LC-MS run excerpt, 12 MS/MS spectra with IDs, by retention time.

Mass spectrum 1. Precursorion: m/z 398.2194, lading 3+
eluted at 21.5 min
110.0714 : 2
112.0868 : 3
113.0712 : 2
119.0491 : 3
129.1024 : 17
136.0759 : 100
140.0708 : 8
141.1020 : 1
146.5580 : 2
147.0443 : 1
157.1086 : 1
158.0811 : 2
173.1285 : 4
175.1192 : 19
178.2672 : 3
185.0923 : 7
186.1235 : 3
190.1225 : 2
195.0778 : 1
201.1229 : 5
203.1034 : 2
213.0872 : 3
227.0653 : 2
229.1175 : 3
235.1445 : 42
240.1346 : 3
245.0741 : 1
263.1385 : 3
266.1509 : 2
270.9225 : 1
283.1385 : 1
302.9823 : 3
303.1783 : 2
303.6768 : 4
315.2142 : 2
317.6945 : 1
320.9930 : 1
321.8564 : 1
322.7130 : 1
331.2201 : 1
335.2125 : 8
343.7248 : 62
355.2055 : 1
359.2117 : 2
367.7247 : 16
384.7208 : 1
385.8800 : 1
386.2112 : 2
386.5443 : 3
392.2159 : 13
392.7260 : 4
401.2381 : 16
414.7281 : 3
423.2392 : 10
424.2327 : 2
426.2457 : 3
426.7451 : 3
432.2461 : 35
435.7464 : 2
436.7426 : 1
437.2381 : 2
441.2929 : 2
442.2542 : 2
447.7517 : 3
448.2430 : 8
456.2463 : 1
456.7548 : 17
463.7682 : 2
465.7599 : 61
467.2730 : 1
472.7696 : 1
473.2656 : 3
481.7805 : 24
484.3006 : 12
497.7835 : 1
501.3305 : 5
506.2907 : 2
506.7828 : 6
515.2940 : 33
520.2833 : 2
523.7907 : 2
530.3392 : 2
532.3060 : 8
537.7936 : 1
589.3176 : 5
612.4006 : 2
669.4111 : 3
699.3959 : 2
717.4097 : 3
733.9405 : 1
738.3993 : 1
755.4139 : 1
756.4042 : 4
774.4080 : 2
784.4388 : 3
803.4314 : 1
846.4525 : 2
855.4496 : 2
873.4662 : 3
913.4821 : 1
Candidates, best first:
1. YVEDGKGIRR, probability 99%
Modified residues: none; Formula: C51H85N17O16; Mass error: +0.3 ppm; Source protein: FERM domain-containing protein 8 (FRMD8, Q9BZ67); Species: Homo sapiens
Ion assignments: immonium R-17 at 112.0868; immonium Y at 136.0759; y1-18 at 157.1086; y1 at 175.1192; int(GK) at 186.1235; int(VE-28) at 201.1229; int(VE) at 229.1175; a2 at 235.1445; b2 at 263.1385; y5^2+ at 315.2142; y2 at 331.2201; y6-17^2+ at 335.2125; y6^2+ at 343.7248; precursor-18^3+ at 392.2159; y7-17^2+ at 392.7260; y7^2+ at 401.2381; y8-18^2+ at 456.7548; y8^2+ at 465.7599; y4-17 at 484.3006; y4 at 501.3305; y9-18^2+ at 506.2907; y9-17^2+ at 506.7828; y9^2+ at 515.2940; y5-17 at 612.4006; y6-17 at 669.4111; y7-17 at 784.4388; y8-17 at 913.4821

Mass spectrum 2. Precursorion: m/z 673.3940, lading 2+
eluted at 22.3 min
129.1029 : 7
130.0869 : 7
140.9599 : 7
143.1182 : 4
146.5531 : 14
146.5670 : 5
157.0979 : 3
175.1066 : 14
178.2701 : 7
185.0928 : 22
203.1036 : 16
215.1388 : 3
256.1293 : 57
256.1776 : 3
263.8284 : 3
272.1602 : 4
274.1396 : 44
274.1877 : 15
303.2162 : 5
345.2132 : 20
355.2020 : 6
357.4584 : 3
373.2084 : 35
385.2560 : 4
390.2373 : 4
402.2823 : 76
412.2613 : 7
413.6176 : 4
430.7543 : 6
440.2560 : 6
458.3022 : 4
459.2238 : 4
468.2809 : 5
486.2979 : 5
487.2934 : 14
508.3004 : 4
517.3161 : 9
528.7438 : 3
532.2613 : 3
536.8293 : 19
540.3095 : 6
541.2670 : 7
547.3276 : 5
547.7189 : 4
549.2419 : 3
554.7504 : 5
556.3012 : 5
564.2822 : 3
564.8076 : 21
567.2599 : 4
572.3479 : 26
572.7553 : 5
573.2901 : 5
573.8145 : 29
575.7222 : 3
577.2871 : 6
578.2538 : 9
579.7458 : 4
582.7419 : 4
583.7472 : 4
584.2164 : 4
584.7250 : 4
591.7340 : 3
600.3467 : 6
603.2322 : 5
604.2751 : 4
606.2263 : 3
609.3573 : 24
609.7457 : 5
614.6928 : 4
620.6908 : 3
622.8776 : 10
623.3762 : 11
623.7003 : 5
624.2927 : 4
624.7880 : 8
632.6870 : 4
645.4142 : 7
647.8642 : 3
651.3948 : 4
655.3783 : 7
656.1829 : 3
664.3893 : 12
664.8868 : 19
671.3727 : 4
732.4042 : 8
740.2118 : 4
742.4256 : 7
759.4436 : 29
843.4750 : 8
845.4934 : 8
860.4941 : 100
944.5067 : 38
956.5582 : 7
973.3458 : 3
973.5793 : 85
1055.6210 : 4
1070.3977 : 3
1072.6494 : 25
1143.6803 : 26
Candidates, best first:
1. TTAVITNKDVRK, probability 99%
Modified residues: none; Formula: C57H104N18O19; Mass error: +0.7 ppm; Source protein: Eukaryotic translation initiation factor 3 subunit E (EIF3E, P60228); Species: Homo sapiens
Ion assignments: y1-18 at 129.1029; y1-17 at 130.0869; a2 at 175.1066; b2-18 at 185.0928; b2 at 203.1036; int(IT) at 215.1388; b3-18 at 256.1293; int(VR) at 256.1776; int(TAV) at 272.1602; b3 at 274.1396; y2 at 303.2162; a4 at 345.2132; b4-18 at 355.2020; b4 at 373.2084; y3-17 at 385.2560; y3 at 402.2823; y7^2+ at 430.7543; a5 at 458.3022; int(TNKD) at 459.2238; b5-18 at 468.2809; b5 at 486.2979; y8^2+ at 487.2934; y4 at 517.3161; y9^2+ at 536.8293; y10^2+ at 572.3479; b11^2+ at 600.3467; y11^2+ at 622.8776; y11^2+ M+1 at 623.3762; y5 at 645.4142; precursor-18^2+ at 664.3893; precursor-17^2+ at 664.8868; y6-17 at 742.4256; y6 at 759.4436; y7-17 at 843.4750; y7 at 860.4941; b9 at 944.5067; y8-17 at 956.5582; y8 at 973.5793; y9-17 at 1055.6210; y9 at 1072.6494; y10 at 1143.6803

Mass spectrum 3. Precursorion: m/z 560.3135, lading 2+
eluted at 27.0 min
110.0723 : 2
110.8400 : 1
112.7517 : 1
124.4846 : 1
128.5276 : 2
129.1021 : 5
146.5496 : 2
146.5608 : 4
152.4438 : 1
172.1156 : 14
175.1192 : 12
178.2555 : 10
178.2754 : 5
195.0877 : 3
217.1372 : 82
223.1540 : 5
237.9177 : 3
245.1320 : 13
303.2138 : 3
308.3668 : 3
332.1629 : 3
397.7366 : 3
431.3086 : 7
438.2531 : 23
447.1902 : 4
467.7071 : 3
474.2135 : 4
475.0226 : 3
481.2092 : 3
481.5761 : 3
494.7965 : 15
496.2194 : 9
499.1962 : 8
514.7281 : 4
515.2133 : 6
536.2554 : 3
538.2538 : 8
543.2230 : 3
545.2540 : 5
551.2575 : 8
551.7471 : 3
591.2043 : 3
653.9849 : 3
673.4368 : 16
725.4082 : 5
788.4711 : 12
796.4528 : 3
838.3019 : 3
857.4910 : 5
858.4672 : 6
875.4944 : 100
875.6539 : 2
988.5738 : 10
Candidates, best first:
1. MISDIEKKR, probability 99%
Modified residues: none; Formula: C47H86N14O15S; Mass error: +0.6 ppm; Source protein: Centromere protein U (CENPU, Q71F23); Species: Homo sapiens
Ion assignments: y1 at 175.1192; a2 at 217.1372; b2 at 245.1320; y2 at 303.2138; b3 at 332.1629; y3 at 431.3086; y7^2+ at 438.2531; b4 at 447.1902; y8^2+ at 494.7965; y5 at 673.4368; y6 at 788.4711; y7-18 at 857.4910; y7-17 at 858.4672; y7 at 875.4944; y8 at 988.5738

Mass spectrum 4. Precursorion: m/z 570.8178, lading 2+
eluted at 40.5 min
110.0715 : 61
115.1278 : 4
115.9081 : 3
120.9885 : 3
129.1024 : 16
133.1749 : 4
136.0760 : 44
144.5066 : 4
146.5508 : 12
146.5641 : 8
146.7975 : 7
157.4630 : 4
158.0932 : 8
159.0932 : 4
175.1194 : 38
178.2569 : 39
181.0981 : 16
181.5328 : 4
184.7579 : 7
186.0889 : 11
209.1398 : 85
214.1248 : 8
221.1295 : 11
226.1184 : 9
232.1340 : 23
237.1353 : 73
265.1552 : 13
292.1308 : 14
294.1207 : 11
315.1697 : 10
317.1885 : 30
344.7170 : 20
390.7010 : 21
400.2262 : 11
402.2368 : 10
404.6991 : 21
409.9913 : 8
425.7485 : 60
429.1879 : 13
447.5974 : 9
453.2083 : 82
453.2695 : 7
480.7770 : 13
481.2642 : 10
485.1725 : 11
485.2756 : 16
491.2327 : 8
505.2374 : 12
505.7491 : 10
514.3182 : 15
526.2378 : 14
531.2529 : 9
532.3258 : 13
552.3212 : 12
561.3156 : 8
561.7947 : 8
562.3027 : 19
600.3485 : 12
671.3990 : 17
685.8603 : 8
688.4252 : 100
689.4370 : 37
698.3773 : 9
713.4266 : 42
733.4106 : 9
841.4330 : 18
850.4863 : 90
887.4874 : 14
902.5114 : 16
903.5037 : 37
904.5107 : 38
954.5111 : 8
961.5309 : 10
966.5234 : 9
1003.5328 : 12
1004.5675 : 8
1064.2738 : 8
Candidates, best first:
1. HVTDPFIRR, probability 95%
Modified residues: none; Formula: C51H81N17O13; Mass error: +0.9 ppm; Source protein: WD and tetratricopeptide repeats protein 1 (WDTC1, Q8N5D0); Species: Homo sapiens
Ion assignments: immonium H at 110.0715; y1-17 at 158.0932; y1 at 175.1194; a2 at 209.1398; b2 at 237.1353; y5^2+ at 344.7170; y6^2+ at 402.2368; b4 at 453.2083; int(PFIR) at 514.3182; precursor-17^2+ at 562.3027; y5-17 at 671.3990; y5 at 688.4252; y7-17 at 887.4874; y7 at 904.5107; b8 at 966.5234

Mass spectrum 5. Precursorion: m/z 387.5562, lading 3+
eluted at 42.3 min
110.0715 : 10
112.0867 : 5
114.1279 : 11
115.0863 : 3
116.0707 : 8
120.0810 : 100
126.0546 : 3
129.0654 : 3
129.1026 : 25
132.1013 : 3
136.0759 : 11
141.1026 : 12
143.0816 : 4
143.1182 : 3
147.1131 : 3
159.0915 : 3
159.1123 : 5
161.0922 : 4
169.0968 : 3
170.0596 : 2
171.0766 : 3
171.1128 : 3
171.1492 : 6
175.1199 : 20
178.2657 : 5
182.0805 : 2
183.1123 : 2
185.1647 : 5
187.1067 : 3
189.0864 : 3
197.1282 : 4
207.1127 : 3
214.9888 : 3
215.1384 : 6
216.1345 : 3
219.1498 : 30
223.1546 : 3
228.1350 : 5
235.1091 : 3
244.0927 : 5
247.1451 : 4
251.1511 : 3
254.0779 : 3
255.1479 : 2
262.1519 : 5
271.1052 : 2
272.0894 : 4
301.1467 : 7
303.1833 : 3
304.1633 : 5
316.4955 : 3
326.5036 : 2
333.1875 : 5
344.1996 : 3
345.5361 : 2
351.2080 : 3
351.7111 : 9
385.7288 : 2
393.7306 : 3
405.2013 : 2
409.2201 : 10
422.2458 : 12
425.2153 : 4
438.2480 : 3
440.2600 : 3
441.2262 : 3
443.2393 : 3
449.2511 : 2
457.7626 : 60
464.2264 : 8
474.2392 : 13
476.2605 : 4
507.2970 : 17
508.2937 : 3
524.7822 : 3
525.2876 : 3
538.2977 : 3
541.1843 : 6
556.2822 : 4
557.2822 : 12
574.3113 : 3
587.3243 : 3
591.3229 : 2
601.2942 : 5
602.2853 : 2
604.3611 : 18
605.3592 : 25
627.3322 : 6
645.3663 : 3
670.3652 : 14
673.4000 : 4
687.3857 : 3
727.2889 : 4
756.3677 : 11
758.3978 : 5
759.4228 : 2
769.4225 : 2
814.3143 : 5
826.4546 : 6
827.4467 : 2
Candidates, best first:
1. FVAGVINRER, probability 99%
Modified residues: none; Formula: C51H85N17O14; Mass error: +0.5 ppm; Source protein: V-type proton ATPase 116 kDa subunit a 1 (ATP6V0A1, Q93050); Species: Homo sapiens
Ion assignments: immonium R-17 at 112.0867; immonium F at 120.0810; int(AG) at 129.0654; int(VA-28) at 143.1182; int(VA) at 171.1128; y1 at 175.1199; a2 at 219.1498; int(IN) at 228.1350; b2 at 247.1451; y2 at 304.1633; y5^2+ at 344.1996; y6^2+ at 393.7306; y7^2+ at 422.2458; y3-17 at 443.2393; y8-17^2+ at 449.2511; y8^2+ at 457.7626; y9^2+ at 507.2970; y4-17 at 557.2822; y4 at 574.3113; y5-17 at 670.3652; y5 at 687.3857; y7-17 at 826.4546

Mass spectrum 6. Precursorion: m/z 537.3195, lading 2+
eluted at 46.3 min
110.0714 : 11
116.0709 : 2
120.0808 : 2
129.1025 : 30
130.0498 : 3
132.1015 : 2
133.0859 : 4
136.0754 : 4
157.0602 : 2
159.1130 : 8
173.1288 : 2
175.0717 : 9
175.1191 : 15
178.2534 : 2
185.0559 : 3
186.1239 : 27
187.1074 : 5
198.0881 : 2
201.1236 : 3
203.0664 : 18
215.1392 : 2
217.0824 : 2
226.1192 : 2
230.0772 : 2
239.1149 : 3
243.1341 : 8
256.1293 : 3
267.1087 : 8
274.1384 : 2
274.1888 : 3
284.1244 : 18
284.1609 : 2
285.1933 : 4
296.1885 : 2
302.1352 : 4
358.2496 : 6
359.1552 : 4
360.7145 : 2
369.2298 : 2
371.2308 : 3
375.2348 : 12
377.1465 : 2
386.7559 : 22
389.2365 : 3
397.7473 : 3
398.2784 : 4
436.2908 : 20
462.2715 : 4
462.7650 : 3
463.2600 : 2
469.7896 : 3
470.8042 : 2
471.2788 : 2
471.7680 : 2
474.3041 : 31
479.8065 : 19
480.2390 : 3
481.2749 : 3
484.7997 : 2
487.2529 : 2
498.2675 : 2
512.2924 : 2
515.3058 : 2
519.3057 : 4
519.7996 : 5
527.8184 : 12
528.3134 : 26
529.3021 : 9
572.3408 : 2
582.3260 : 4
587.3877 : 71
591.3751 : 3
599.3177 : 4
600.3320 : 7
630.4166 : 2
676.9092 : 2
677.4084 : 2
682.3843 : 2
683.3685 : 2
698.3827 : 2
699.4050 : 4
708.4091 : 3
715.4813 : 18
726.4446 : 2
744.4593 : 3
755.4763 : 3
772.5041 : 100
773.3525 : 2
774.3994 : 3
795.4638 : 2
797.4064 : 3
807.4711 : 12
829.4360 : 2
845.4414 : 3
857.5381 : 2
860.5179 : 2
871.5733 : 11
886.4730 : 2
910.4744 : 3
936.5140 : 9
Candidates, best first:
1. DSVGKLVTVR, probability 99%
Modified residues: none; Formula: C46H84N14O15; Mass error: +0.4 ppm; Source protein: DNA replication licensing factor MCM7 (MCM7, P33993); Species: Homo sapiens
Ion assignments: int(SV-28) at 159.1130; int(VT-28) at 173.1288; a2 at 175.0717; y1 at 175.1191; b2-18 at 185.0559; int(GK) at 186.1239; int(SV) at 187.1074; int(VT) at 201.1236; b2 at 203.0664; a3 at 274.1384; y2 at 274.1888; b3-18 at 284.1244; y5-18^2+ at 285.1933; b3 at 302.1352; b4 at 359.1552; y3 at 375.2348; y7^2+ at 386.7559; int(VGKL) at 398.2784; y8^2+ at 436.2908; y9-18^2+ at 470.8042; y4 at 474.3041; y9^2+ at 479.8065; b5 at 487.2529; precursor-18^2+ at 528.3134; a6 at 572.3408; b6-18 at 582.3260; y5 at 587.3877; b6 at 600.3320; b7-17 at 682.3843; b7 at 699.4050; y6 at 715.4813; y7-17 at 755.4763; y7 at 772.5041; y8 at 871.5733

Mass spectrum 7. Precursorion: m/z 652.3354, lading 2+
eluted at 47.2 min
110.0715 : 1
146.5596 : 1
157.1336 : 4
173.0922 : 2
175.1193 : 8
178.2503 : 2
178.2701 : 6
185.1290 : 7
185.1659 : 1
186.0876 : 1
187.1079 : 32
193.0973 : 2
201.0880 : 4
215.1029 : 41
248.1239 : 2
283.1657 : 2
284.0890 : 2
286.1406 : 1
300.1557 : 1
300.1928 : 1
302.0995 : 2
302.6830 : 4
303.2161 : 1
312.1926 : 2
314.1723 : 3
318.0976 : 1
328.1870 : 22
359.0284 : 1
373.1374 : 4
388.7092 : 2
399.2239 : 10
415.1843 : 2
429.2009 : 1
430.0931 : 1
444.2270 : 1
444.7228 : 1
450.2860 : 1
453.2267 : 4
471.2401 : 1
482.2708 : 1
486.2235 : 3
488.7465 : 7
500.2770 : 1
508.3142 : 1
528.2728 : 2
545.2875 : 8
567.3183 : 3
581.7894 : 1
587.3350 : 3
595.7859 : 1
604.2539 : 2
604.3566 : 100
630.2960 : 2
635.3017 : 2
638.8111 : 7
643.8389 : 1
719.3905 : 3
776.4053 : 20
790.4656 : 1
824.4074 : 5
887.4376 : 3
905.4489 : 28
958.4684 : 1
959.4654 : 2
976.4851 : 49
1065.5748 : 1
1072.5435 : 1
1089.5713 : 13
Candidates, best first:
1. DVIAEGDPGFKR, probability 99%
Modified residues: none; Formula: C57H90N16O19; Mass error: -0.4 ppm; Source protein: Protein FAM114A2 (FAM114A2, Q9NRY5); Species: Homo sapiens
Ion assignments: int(IA-28) at 157.1336; int(AE-28) at 173.0922; y1 at 175.1193; int(IA) at 185.1290; a2 at 187.1079; int(AE) at 201.0880; b2 at 215.1029; int(EGD-18) at 284.0890; a3 at 300.1928; int(EGD) at 302.0995; y2 at 303.2161; int(IAE) at 314.1723; b3 at 328.1870; int(AEGD) at 373.1374; y7^2+ at 388.7092; b4 at 399.2239; y8-18^2+ at 444.2270; y3 at 450.2860; y8^2+ at 453.2267; y9^2+ at 488.7465; y10^2+ at 545.2875; y5-17 at 587.3350; y5 at 604.3566; y6 at 719.3905; y7 at 776.4053; y8-18 at 887.4376; y8 at 905.4489; y9-18 at 958.4684; y9-17 at 959.4654; y9 at 976.4851; y10-17 at 1072.5435; y10 at 1089.5713

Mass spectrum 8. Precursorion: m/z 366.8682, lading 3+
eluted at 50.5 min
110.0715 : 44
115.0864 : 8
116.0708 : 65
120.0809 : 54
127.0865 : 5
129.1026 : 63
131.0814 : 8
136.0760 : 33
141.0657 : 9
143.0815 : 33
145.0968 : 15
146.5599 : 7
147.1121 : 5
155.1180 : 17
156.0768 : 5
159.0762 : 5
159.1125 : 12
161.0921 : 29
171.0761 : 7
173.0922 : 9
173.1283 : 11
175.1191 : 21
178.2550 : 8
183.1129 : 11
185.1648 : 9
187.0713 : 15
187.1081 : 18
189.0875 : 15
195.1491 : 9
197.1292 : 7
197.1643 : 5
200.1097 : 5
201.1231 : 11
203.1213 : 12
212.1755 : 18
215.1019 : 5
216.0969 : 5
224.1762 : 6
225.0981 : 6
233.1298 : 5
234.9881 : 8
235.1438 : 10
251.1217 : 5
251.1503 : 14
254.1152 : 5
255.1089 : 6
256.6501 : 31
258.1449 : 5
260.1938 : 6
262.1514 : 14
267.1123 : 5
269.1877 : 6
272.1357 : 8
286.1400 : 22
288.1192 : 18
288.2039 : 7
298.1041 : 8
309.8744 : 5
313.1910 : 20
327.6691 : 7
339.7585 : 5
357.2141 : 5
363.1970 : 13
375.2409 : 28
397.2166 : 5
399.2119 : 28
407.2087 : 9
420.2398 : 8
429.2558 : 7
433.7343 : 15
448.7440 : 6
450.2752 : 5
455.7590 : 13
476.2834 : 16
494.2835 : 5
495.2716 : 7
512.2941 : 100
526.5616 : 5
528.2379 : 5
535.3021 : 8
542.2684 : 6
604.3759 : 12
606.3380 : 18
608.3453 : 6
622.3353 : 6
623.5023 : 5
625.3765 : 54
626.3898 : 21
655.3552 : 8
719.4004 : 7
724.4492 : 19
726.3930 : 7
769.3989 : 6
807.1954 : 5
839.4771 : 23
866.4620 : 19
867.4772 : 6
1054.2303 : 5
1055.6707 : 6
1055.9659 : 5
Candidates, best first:
1. STADVLHSRI, probability 99%
Modified residues: none; Formula: C46H79N15O16; Mass error: -0.1 ppm; Source protein: Intermembrane lipid transfer protein VPS13C (VPS13C, Q709C8); Species: Homo sapiens
Ion assignments: immonium H at 110.0715; a2 at 161.0921; b2-18 at 171.0761; b2 at 189.0875; y4^2+ at 256.6501; int(ADV) at 286.1400; int(TAD) at 288.1192; y2 at 288.2039; y5^2+ at 313.1910; y3 at 375.2409; y7^2+ at 420.2398; y8^2+ at 455.7590; y4-18 at 494.2835; y4-17 at 495.2716; y4 at 512.2941; y5-17 at 608.3453; y5 at 625.3765; y6 at 724.4492; y7 at 839.4771

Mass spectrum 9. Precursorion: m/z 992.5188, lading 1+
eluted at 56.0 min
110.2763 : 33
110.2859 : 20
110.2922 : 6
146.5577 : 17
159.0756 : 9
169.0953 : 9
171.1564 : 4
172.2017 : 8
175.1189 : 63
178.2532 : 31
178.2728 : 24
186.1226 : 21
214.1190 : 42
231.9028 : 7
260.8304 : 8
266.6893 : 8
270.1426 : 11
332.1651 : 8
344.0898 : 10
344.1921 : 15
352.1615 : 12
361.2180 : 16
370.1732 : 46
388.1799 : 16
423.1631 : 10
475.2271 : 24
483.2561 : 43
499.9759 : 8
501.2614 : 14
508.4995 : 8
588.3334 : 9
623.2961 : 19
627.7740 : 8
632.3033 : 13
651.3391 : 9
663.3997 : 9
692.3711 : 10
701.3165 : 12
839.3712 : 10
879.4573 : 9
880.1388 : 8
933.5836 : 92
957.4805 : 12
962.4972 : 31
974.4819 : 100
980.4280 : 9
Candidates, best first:
1. NVSSIMSVR, probability 99%
Modified residues: none; Formula: C40H73N13O14S; Mass error: -0.5 ppm; Source protein: Carbonyl reductase [NADPH] 1 (CBR1, P16152); Species: Homo sapiens
Ion assignments: y1 at 175.1189; a2 at 186.1226; b2 at 214.1190; y3 at 361.2180; b4-18 at 370.1732; b4 at 388.1799; y4-17 at 475.2271; b5-18 at 483.2561; b5 at 501.2614; b6 at 632.3033; y6 at 692.3711; b7-18 at 701.3165

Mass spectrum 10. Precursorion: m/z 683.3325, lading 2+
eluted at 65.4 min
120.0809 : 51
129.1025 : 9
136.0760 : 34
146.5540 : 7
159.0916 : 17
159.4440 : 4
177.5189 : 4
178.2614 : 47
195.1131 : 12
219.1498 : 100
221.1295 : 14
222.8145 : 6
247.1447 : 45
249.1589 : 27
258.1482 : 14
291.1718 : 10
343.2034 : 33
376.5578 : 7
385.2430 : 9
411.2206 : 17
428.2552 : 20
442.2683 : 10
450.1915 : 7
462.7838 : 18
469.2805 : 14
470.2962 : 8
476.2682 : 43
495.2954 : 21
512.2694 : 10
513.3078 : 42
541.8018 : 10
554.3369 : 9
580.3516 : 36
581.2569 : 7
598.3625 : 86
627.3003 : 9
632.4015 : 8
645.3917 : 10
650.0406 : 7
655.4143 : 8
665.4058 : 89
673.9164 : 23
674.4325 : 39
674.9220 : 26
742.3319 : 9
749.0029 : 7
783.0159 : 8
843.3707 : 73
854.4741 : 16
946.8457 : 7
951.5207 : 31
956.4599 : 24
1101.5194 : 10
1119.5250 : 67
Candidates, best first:
1. FVYITDDTYTK, probability 99%
Modified residues: none; Formula: C64H92N12O21; Mass error: +0.3 ppm
Ion assignments: immonium F at 120.0809; y1-18 at 129.1025; immonium Y at 136.0760; a2 at 219.1498; b2 at 247.1447; y3 at 411.2206; y4 at 512.2694; y5 at 627.3003; y6 at 742.3319; y7 at 843.3707; y8 at 956.4599; y9-18 at 1101.5194; y9 at 1119.5250

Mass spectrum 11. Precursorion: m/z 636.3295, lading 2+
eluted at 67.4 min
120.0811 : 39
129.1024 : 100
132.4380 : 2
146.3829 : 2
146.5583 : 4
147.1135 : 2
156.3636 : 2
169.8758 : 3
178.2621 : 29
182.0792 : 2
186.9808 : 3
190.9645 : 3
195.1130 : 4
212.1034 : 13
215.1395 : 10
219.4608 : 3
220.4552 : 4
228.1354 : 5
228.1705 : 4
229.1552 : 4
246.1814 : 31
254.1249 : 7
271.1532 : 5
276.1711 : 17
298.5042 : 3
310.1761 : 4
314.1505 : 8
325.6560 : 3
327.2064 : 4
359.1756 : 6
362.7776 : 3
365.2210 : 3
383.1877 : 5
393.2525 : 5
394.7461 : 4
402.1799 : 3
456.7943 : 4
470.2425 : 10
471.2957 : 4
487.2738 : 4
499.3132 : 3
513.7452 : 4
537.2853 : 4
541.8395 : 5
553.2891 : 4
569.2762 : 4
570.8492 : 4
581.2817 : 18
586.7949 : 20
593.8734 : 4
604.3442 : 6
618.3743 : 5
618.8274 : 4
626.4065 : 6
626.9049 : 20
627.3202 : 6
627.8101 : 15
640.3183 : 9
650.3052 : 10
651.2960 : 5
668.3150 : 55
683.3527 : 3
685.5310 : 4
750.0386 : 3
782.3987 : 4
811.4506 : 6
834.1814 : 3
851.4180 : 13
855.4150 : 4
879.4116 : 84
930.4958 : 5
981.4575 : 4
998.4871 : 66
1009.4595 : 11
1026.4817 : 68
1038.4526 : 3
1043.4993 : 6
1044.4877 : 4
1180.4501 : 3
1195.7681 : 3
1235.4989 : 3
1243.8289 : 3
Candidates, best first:
1. NRYFSPNFKV, probability 99%
Modified residues: none; Formula: C60H86N16O15; Mass error: -1.1 ppm; Source protein: Phosphatidylinositol 3,4,5-trisphosphate 3-phosphatase and dual-specificity protein phosphatase PTEN (PTEN, P60484); Species: Homo sapiens
Ion assignments: immonium F at 120.0811; int(PN) at 212.1034; y2-18 at 228.1705; y2-17 at 229.1552; y2 at 246.1814; b2-17 at 254.1249; b2 at 271.1532; int(FK) at 276.1711; b5-18^2+ at 325.6560; b6^2+ at 383.1877; y3 at 393.2525; b8^2+ at 513.7452; a4 at 553.2891; b9-17^2+ at 569.2762; b4 at 581.2817; y5 at 604.3442; precursor-18^2+ at 627.3202; precursor-17^2+ at 627.8101; a5 at 640.3183; b5-18 at 650.3052; b5-17 at 651.2960; b5 at 668.3150; a7 at 851.4180; b7 at 879.4116; a8 at 998.4871; b8-17 at 1009.4595; b8 at 1026.4817

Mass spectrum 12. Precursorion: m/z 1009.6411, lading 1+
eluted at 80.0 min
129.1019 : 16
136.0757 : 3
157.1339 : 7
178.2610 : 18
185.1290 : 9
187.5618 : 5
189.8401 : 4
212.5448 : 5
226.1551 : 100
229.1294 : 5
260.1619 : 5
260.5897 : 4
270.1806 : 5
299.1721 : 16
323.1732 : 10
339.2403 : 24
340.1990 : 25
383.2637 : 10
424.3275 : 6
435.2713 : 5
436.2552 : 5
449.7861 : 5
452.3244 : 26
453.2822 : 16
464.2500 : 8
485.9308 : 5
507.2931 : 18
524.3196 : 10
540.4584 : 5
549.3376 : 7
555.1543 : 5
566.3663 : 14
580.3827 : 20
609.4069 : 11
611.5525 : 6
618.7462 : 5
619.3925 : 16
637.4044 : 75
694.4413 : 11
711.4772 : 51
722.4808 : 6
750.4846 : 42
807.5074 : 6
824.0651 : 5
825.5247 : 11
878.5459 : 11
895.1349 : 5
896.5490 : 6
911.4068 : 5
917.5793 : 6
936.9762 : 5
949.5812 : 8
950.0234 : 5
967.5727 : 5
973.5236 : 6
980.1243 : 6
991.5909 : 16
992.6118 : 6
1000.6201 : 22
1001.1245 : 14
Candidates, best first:
1. AINPKLLQL, probability 99%
Modified residues: none; Formula: C47H84N12O12; Mass error: +0.7 ppm; Source protein: Probable ATP-dependent RNA helicase DDX5 (DDX5, P17844); Species: Homo sapiens
Ion assignments: a2 at 157.1339; b2 at 185.1290; y2 at 260.1619; b3 at 299.1721; int(PKL) at 339.2403; int(NPK) at 340.1990; int(PKLL) at 452.3244; int(INPK) at 453.2822; b5-17 at 507.2931; b5 at 524.3196; int(PKLLQ) at 580.3827; a6 at 609.4069; b6-18 at 619.3925; b6 at 637.4044; y6 at 711.4772; b7 at 750.4846; y7 at 825.5247; b8 at 878.5459; precursor-17 at 992.6118

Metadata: The origin of the sample is Homo sapiens. Sample conditions: clinical group: acute myeloid leukemia; extract: HLA-bound peptides (immunoprecipitation). Which protease was used? None; the peptides were measured undigested. Fragmentation technique: HCD.